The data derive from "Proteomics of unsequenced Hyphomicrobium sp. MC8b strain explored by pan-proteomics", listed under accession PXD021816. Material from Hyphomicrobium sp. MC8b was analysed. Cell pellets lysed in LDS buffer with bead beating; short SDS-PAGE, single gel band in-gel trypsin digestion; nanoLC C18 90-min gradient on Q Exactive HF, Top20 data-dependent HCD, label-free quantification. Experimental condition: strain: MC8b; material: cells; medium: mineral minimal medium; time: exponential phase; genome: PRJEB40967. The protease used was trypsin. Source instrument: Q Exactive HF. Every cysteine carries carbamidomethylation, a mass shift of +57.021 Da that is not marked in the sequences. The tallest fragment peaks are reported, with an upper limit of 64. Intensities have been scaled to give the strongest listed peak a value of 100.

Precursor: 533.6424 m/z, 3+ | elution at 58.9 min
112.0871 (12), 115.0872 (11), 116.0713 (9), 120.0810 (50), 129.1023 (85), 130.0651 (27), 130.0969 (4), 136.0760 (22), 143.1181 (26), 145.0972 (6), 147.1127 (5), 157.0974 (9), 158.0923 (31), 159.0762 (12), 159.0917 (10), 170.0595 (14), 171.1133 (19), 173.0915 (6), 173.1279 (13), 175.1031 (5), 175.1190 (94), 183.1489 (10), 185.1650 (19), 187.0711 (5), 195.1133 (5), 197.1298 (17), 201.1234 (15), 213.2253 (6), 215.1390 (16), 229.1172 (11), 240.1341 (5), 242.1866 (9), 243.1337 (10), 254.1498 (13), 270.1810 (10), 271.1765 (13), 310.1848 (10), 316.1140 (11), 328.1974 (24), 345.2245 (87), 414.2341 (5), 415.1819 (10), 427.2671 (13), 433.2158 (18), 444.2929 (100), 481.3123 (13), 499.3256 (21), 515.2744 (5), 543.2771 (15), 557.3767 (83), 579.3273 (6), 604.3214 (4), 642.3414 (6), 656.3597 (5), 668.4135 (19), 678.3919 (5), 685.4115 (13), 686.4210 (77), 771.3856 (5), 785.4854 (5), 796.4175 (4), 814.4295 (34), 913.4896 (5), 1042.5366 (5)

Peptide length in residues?
The peptide is 15 residues long.

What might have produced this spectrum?
#1 GTIKVGEEVEIVGIR (confidence 99%)

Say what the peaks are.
{"y1 +R": 175.1190, "y3 +GI": 345.2245, "y4 +V": 444.2929, "y5 +I": 557.3767, "y6 +E": 686.4210, "y7 +V": 785.4854, "b2 +GT": 159.0762, "b5 +IKV": 499.3256, "b8 +GEE": 814.4295, "b9 +V": 913.4896, "b10 +E": 1042.5366, "b13^2 +IVG": 656.3597, "y1-NH3": 158.0923, "y2-NH3": 271.1765, "y3-NH3": 328.1974, "y4-NH3": 427.2671, "y6-H2O": 668.4135, "b3-H2O": 254.1498, "b5-H2O": 481.3123, "b8-H2O": 796.4175, "internal VG-CO": 129.1023, "internal GI-CO": 143.1181, "internal VG": 157.0974, "internal GI": 171.1133, "internal GE": 187.0711, "internal TI-H2O": 197.1298, "internal EV-CO": 201.1234, "internal TI": 215.1390, "internal EV": 229.1172, "internal IK": 242.1866, "internal EI": 243.1337, "internal IVG": 270.1810, "internal GEE": 316.1140, "internal KVGE": 414.2341, "internal VGEE": 415.1819, "imm. R-NH3": 112.0871}

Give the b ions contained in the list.
b2, b5, b8, b9, b10 and b13.

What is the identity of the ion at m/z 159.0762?
Ion b2 is the peak at m/z 159.0762: the first 2 residues (GT), charge 1+.

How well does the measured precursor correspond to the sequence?
The mass error is +0.9 ppm, as the calculated m/z is 533.6419.

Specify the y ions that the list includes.
y1, y3, y4, y5, y6 and y7.